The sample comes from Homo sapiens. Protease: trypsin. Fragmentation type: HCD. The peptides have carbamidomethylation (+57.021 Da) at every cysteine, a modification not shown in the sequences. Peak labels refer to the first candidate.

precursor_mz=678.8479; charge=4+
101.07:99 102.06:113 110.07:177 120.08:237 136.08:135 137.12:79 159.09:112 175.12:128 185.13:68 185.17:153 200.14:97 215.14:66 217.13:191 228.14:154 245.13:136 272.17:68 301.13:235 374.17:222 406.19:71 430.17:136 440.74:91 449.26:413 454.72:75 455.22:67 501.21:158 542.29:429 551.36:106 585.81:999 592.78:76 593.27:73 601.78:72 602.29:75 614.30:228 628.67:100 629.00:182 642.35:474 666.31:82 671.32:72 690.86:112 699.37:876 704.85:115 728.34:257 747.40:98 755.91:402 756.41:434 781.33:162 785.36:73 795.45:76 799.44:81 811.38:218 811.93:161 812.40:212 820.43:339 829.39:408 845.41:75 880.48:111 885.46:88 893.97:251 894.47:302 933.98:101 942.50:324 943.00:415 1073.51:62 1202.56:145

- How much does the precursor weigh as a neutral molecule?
  In daltons, 2711.362, from (m/z − 1.00728) × 4.

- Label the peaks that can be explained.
  175.12 -> y1 +R; 449.26 -> y8(2+); 542.29 -> y10(2+) +GE; 585.81 -> y11(2+) +S; 642.35 -> y12(2+) +L; 699.37 -> y13(2+) +N; 755.91 -> y14(2+) +L; 820.43 -> y15(2+) +E; 893.97 -> y16(2+) +F; 942.50 -> y17(2+) +P; 628.67 -> y17(3+); 301.13 -> b2 +YH; 430.17 -> b3 +E; 501.21 -> b4 +A; 614.30 -> b5 +L; 728.34 -> b6 +N; 829.39 -> b7 +T; 1073.51 -> b9 +PF; 1202.56 -> b10 +E; 601.78 -> b10(2+); 880.48 -> y8-17; 440.74 -> y8-17(2+); 690.86 -> y13-17(2+); 747.40 -> y14-17(2+); 811.93 -> y15-17(2+); 885.46 -> y16-17(2+); 933.98 -> y17-17(2+); 811.38 -> b7-18; 406.19 -> b7-18(2+); 454.72 -> b8-18(2+); 592.78 -> b10-18(2+); 593.27 -> b10-17(2+); 185.13 -> AL internal; 200.14 -> LN-28 internal; 217.13 -> PF-28 internal; 228.14 -> LN internal; 245.13 -> PF internal; 374.17 -> PFE internal; 101.07 -> immonium Q; 102.06 -> immonium E; 110.07 -> immonium H; 120.08 -> immonium F; 136.08 -> immonium Y; 629.00 -> y17(3+)+i; 756.41 -> y14(2+)+i; 894.47 -> y16(2+)+i; 943.00 -> y17(2+)+i

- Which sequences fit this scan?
  YHEALNTPFELNLSGEPGNQGLRR
Conf.: 0.99

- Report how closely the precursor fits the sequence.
  Error +7.7 ppm vs. calculated m/z 678.8427.

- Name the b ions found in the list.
  b2, b3, b4, b5, b6, b7, b9 and b10.